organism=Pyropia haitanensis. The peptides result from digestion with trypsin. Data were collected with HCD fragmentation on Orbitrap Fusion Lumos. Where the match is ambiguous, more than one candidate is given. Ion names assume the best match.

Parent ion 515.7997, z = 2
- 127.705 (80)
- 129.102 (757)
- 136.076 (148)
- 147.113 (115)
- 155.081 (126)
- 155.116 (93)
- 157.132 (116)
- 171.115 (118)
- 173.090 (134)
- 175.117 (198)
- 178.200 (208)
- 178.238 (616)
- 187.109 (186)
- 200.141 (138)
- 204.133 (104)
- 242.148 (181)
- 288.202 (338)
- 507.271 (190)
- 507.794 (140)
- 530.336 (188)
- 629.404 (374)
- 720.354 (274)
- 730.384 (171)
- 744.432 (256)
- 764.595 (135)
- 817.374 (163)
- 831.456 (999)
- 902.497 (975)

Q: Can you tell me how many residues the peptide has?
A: Residues: 9.

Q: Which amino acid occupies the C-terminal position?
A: It is arginine (R).

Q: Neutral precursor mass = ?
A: 1029.585 Da, where the mass equals 2 times (m/z − 1.00728).

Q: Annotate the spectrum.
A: 175.117 is y1; 288.202 is y2; 530.336 is y4; 629.404 is y5; 744.432 is y6; 831.456 is y7; 902.497 is y8; 200.141 is b2

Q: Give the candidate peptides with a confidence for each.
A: KASDVIQ[Deamidated]IR 98%

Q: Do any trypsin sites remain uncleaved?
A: The chain stayed uncut after K1, which makes 1.

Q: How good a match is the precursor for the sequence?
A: The m/z should be 515.7982 in theory, so the error is +2.9 ppm.

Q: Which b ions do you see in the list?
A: b2.

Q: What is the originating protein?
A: Uncharacterized protein (I4F81_012097, A0ACC3CHH7, Pyropia yezoensis), residues 219 to 227.